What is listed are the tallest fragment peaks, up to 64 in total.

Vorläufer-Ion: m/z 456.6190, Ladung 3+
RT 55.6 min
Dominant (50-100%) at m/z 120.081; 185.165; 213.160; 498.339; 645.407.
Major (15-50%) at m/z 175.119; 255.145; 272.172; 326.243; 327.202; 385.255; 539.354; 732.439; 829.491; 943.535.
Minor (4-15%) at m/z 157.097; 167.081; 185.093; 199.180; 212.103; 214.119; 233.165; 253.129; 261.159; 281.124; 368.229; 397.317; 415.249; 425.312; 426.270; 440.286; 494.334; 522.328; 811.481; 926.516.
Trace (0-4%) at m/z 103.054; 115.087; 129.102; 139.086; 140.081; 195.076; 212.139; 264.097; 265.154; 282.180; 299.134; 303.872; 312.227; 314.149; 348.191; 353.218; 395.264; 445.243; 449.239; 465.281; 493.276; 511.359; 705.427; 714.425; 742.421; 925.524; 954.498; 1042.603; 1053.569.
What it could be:
1) LVLVNPSFLLPR, probability 0.99
Mods: none
Elemental formula: C66H110N16O15
Monoisotopic mass: 1366.8337 Da
Share of listed intensity explained: 91%
Protein match: Cullin-associated NEDD8-dissociated protein 2 (CAND2, O75155)
Measured neutral mass: 1366.835 Da
Order not fixed by the main ion series: L1-V2
Peaks accounted for:
175.119  y1
272.172  y2
385.255  y3
498.339  y4
645.407  y5
732.439  y6
829.491  y7
415.249  y7(2+)
943.535  y8
1042.603  y9
213.160  b2
326.243  b3
425.312  b4
539.354  b5
255.145  y2-17
368.229  y3-17
714.425  y6-18
811.481  y7-18
925.524  y8-18
926.516  y8-17
522.328  b5-17
705.427  b7-18
185.165  a2
397.317  a4
511.359  a5
157.097  int. PS-28
167.081  int. PS-18
185.093  int. PS
212.103  int. NP
214.119  int. VN
233.165  int. FL-28
261.159  int. FL
281.124  int. NPS-18
299.134  int. NPS
312.227  int. VLV
327.202  int. LVN
348.191  int. SFL
426.270  int. VLVN
445.243  int. PSFL
120.081  Imm-F

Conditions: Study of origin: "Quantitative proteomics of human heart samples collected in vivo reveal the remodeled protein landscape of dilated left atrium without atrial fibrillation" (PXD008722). Origin (species): Homo sapiens. Conditions of this sample: material: right atrium biopsy; clinical group: mitral valve regurgitation; fraction: 7. The digest was prepared with trypsin. Setup: Q Exactive, HCD.